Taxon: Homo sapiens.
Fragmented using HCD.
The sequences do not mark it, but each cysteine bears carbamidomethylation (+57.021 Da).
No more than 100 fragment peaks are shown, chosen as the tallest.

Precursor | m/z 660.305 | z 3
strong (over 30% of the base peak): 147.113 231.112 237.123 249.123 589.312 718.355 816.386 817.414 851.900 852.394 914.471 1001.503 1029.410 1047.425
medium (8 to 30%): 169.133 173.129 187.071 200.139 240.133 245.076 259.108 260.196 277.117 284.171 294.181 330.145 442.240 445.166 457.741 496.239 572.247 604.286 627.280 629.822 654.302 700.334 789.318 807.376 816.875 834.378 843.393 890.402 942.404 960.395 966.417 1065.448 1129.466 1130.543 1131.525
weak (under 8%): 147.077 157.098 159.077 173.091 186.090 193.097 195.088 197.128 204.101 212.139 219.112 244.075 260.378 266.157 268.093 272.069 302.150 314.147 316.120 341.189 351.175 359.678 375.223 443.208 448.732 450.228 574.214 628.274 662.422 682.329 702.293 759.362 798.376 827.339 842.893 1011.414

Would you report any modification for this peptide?
The answer is no.

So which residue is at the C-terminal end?
K (lysine).

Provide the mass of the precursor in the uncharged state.
1977.893 Da [(m/z − 1.00728) × 3].

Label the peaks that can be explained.
y1+ = 147.113 | y2+ = 284.171 | y3+ = 341.189 | y4+ = 442.240 | y5+ = 589.312 | y6+ = 718.355 | y6++ = 359.678 | y7+ = 817.414 | y8+ = 914.471 | y8++ = 457.741 | y9+ = 1001.503 | y10+ = 1130.543 | y11++ = 629.822 | y14++ = 816.386 | y15++ = 851.900 | b2+ = 277.117 | b9+ = 1065.448 | y6-H2O+ = 700.334 | y8-H2O++ = 448.732 | y14-H2O++ = 807.376 | y15-H2O++ = 842.893 | y15-NH3++ = 843.393 | b2-H2O+ = 259.108 | b3-H2O+ = 330.145 | b4-H2O+ = 445.166 | b5-H2O+ = 574.214 | b8-H2O+ = 960.395 | b9-H2O+ = 1047.425 | a2+ = 249.123 | precursor-H2O+++ = 654.302 | int. TG = 159.077 | int. PV-CO = 169.133 | int. AD = 187.071 | int. GH = 195.088 | int. PV = 197.128 | int. FA = 219.112 | int. DE = 245.076

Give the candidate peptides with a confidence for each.
EFADEEKESPVEFTGHK - high, 99%